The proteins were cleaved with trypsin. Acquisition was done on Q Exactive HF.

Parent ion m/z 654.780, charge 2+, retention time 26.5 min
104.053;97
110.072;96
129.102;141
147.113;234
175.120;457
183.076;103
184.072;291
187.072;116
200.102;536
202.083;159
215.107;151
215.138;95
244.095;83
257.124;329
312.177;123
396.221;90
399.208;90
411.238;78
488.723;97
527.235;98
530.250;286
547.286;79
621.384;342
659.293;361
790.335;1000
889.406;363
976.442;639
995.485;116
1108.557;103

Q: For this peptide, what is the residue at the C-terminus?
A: Arginine, symbol R.

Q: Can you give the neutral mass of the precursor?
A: Evaluating 2 × (m/z − 1.00728) gives 1307.545 Da.

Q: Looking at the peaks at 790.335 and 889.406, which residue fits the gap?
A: Subtraction gives 99.071, which matches the residue mass of valine (V) (99.068).

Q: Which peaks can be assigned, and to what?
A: 175.120 -> y(1)+ | 312.177 -> y(2)+ | 399.208 -> y(3)+ | 530.250 -> y(4)+ | 659.293 -> y(5)+ | 790.335 -> y(6)+ | 889.406 -> y(7)+ | 976.442 -> y(8)+ | 488.723 -> y(8)++ | 202.083 -> b(3)+ | 184.072 -> b(3)-H2O+ | 104.053 -> M immonium | 110.072 -> H immonium

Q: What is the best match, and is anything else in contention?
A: GSGMSVMEMSHR [0.99]

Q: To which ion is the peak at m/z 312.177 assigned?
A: Ion: y(2)+. m/z: 312.177. Corresponds to the last 2 residues (HR), charge 1+.

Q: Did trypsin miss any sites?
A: Count: 0.

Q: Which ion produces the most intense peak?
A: At m/z 790.335 the ion is y(6)+, which denotes the last 6 residues (MEMSHR), charge 1+.